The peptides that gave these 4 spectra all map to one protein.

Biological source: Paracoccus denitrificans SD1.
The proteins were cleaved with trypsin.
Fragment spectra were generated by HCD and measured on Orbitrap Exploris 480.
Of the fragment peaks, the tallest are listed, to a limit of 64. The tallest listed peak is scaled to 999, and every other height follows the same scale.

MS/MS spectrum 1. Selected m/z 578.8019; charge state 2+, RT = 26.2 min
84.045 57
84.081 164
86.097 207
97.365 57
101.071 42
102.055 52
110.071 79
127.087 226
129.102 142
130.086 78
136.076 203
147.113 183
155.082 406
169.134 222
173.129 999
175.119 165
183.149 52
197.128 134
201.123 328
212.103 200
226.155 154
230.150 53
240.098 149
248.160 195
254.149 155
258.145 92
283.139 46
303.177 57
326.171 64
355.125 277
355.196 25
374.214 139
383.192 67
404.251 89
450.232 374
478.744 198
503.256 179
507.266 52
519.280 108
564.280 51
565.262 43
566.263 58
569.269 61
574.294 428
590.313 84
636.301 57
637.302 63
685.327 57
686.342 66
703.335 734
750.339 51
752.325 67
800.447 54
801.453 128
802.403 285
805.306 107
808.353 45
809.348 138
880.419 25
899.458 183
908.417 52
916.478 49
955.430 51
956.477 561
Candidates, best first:
* SLGPVEAEAQR: high, 99%
Ions assigned:
| m/z | ion |
|---|---|
| 84.045 | imm E-H2O |
| 86.097 | imm L/I |
| 101.071 | imm Q |
| 102.055 | imm E |
| 127.087 | int GP-CO |
| 155.082 | int GP |
| 169.134 | int PV-CO |
| 173.129 | a2 |
| 175.119 | y1 |
| 197.128 | int PV |
| 201.123 | b2 |
| 230.150 | a3 |
| 254.149 | int GPV |
| 258.145 | b3 |
| 303.177 | y2 |
| 326.171 | int PVE |
| 355.196 | b4 |
| 374.214 | y3 |
| 383.192 | int GPVE |
| 450.232 | y8++ |
| 478.744 | y9++ |
| 503.256 | y4 |
| 574.294 | y5 |
| 685.327 | y6-H2O |
| 703.335 | y6 |
| 802.403 | y7 |
| 899.458 | y8 |
| 956.477 | y9 |

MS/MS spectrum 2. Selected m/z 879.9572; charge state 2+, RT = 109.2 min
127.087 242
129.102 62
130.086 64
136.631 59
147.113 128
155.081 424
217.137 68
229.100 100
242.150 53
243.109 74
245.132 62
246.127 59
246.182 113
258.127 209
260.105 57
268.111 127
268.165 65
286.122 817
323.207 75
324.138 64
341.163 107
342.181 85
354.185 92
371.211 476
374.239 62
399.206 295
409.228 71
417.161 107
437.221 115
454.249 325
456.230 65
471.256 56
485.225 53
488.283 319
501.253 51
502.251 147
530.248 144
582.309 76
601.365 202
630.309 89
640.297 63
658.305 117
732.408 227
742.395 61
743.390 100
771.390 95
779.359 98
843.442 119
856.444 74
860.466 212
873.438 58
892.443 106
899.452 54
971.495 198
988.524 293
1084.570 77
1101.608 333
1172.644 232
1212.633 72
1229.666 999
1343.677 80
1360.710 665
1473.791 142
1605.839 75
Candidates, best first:
* GPMLMGALQQMLNQVK: high, 99%
Ions assigned:
| m/z | ion |
|---|---|
| 127.087 | a2 |
| 129.102 | y1-H2O |
| 130.086 | y1-NH3 |
| 147.113 | y1 |
| 155.081 | b2 |
| 217.137 | int ML-CO |
| 229.100 | int PM |
| 242.150 | int LQ |
| 243.109 | int NQ |
| 245.132 | int ML |
| 246.182 | y2 |
| 258.127 | a3 |
| 260.105 | int QM |
| 268.111 | b3-H2O |
| 286.122 | b3 |
| 371.211 | a4 |
| 374.239 | y3 |
| 399.206 | b4 |
| 471.256 | y4-NH3 |
| 488.283 | y4 |
| 502.251 | a5 |
| 530.248 | b5 |
| 601.365 | y5 |
| 630.309 | a7 |
| 640.297 | b7-H2O |
| 658.305 | b7 |
| 732.408 | y6 |
| 743.390 | a8 |
| 771.390 | b8 |
| 843.442 | y7-NH3 |
| 860.466 | y7 |
| 899.452 | b9 |
| 971.495 | y8-NH3 |
| 988.524 | y8 |
| 1101.608 | y9 |
| 1172.644 | y10 |
| 1212.633 | y11-NH3 |
| 1229.666 | y11 |
| 1343.677 | y12-NH3 |
| 1360.710 | y12 |
| 1473.791 | y13 |

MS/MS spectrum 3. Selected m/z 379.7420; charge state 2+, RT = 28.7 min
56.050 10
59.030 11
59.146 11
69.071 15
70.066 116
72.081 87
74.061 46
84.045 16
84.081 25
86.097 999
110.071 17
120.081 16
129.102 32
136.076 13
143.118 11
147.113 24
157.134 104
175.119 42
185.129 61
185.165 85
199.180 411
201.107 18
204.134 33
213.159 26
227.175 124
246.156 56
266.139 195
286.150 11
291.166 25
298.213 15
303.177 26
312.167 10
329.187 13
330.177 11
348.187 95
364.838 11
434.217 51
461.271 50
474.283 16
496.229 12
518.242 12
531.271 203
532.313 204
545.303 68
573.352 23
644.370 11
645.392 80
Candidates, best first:
* ILAIGSGK: high, 99%
Ions assigned:
| m/z | ion |
|---|---|
| 84.081 | imm K-NH3 |
| 86.097 | imm L/I |
| 129.102 | y1-H2O |
| 147.113 | y1 |
| 157.134 | int LA-CO |
| 185.129 | int LA |
| 199.180 | a2 |
| 204.134 | y2 |
| 227.175 | b2 |
| 291.166 | y3 |
| 298.213 | b3 |
| 330.177 | y4-H2O |
| 348.187 | y4 |
| 461.271 | y5 |
| 532.313 | y6 |
| 645.392 | y7 |

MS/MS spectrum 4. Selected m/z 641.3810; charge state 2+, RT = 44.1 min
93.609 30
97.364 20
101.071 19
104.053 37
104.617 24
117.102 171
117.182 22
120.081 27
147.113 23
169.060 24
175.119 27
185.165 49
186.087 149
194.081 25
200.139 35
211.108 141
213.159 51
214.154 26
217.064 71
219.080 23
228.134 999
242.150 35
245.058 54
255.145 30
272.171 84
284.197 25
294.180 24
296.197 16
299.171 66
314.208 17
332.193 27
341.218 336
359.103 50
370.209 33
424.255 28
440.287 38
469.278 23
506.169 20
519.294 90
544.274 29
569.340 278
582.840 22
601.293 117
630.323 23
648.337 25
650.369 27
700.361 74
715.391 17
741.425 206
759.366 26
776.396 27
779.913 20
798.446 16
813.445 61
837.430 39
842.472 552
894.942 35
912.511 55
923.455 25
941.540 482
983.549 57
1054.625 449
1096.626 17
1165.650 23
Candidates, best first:
* VQIVTTAPTVPR: high, 99%
Ions assigned:
| m/z | ion |
|---|---|
| 101.071 | imm Q |
| 175.119 | y1 |
| 185.165 | int IV-CO |
| 200.139 | a2 |
| 211.108 | b2-NH3 |
| 213.159 | int IV |
| 214.154 | int QI-CO |
| 228.134 | b2 |
| 242.150 | int QI |
| 255.145 | y2-NH3 |
| 272.171 | y2 |
| 296.197 | int IVT-H2O |
| 314.208 | int IVT |
| 341.218 | b3 |
| 440.287 | b4 |
| 569.340 | y5 |
| 582.840 | y11-H2O++ |
| 741.425 | y7 |
| 842.472 | y8 |
| 941.540 | y9 |
| 1054.625 | y10 |
| 1165.650 | y11-NH3 |

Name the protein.
Iron-sulfur cluster carrier protein (Pden_0581, A1AZJ9).

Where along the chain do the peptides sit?
SLGPVEAEAQR (52-62), VQIVTTAPTVPR (73-84), ILAIGSGK (124-131), GPMLMGALQQMLNQVK (211-226).

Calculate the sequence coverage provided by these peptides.
Coverage: 47 of 367 residues, 13%.